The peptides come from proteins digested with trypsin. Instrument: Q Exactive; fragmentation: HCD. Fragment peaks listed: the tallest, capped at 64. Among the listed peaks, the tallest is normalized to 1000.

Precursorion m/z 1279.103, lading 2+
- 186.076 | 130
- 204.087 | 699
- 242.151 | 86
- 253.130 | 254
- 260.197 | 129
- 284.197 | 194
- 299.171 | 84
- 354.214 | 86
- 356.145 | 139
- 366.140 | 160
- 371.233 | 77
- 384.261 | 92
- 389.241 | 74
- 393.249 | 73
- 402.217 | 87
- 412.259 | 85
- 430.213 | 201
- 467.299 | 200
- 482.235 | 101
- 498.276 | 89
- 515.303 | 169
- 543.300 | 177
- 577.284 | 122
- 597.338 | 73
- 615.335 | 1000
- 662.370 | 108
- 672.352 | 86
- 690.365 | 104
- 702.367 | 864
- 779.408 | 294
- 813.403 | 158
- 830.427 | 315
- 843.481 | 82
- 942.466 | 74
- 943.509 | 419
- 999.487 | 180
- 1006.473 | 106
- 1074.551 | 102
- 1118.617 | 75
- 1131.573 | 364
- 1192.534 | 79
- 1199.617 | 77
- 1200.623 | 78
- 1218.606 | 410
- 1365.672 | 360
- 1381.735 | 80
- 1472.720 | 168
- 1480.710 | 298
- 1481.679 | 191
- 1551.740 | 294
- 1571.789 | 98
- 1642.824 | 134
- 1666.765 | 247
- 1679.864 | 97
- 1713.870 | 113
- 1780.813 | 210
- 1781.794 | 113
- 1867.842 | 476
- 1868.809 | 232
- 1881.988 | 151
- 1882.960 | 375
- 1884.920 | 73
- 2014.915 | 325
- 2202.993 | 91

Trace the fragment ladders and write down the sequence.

The precursor ion at m/z 1279.103 carries charge 2+, so its neutral mass is 2556.191 Da.

y ions in order from the C-terminus, measured from water plus a proton (19.018):
y2 260.197: +241.179 = a gap that fits K + L/I (order open)
y3 389.241: +129.044 = E
y5 615.335: +226.094 = a gap that fits E + P (order open)
y6 702.367: +87.032 = S
y7 830.427: +128.060 = Q
y8 943.509: +113.082 = L/I
y9 1074.551: +131.042 = M
y10 1131.573: +57.022 = G
y11 1218.606: +87.033 = S
y12 1365.672: +147.066 = F
y13 1480.710: +115.038 = D
y14 1551.740: +71.030 = A
y15 1666.765: +115.025 = D
y16 1780.813: +114.048 = N
y17 1867.842: +87.029 = S
y18 2014.915: +147.073 = F
y20 2202.993: +188.078 = a gap that fits G + M, or S + T (order open)
From the last y ion up to MH+: 354.21 = a stretch of undetermined residues

The b-ion series, read from the N-terminus, with a start of 1.007 (one proton):
b? 284.197: +283.190 = a stretch of undetermined residues
b? 412.259: +128.062 = a gap that fits Q, or A + G (order open)
b? 543.300: +131.041 = M
b? 690.365: +147.065 = F
b? 1006.473: +316.108 = a stretch of undetermined residues
b? 1192.534: +186.061 = a gap that fits W, or A + D, or E + G (order open)

The complement of y 2202.993 lies 71.02 from b 284.197: A
The complement of y 2202.993 lies 57.05 from b 412.259: G

Reading, N- to C-terminus: [283.190]AGMFSNDADFSGMLQS[226.094]E[241.179] (unresolved stretches are given as masses). L stands for leucine or isoleucine, which have the same mass.

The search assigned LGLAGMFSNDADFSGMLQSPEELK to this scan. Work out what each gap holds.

- LGL: calculated 283.190, observed 283.190
- PE: calculated 226.095, observed 226.094
- LK: calculated 241.179, observed 241.179
The peptide's calculated mass is 2556.188 Da.

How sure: 99%
What each peak is:
242.151  int LQ
260.197  y2
284.197  b3
299.171  int GLAG
356.145  int PEE
371.233  y3-H2O
384.261  a5
389.241  y3
412.259  b5
430.213  int GMLQ
515.303  a6
543.300  b6
615.335  y5
662.370  a7
672.352  b7-H2O
690.365  b7
702.367  y6
813.403  y7-NH3
830.427  y7
943.509  y8
1006.473  b10
1074.551  y9
1131.573  y10
1192.534  b12
1218.606  y11
1365.672  y12
1480.710  y13
1551.740  y14
1666.765  y15
1780.813  y16
1867.842  y17
2014.915  y18
2202.993  y20